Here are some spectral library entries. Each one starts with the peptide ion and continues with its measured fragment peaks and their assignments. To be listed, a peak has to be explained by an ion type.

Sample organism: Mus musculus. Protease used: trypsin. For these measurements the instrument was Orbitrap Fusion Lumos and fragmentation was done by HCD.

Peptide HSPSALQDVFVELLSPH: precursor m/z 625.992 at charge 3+
```text
* 253.130   100 y2
* 156.077   86 y1
* 836.391   65 b8
* 340.162   63 y3
* 120.081   61 imm. F
* 935.461   60 b9
* 941.517   56 y8
* 480.220   42 b5
* 593.306   39 b6
* 468.234   33 b9++
* 794.444   30 y7
* 235.119   29 y2-H2O
* 1083.530   28 b10 isotope
* 1082.527   28 b10
* 1310.641   27 b12
* 695.374   27 y6
* 418.700   26 b8++
* 541.766   22 b10++
* 566.331   17 y5
* 322.151   14 b3
* 313.188   14 internal ALQ
```
Certainty: firm, 99%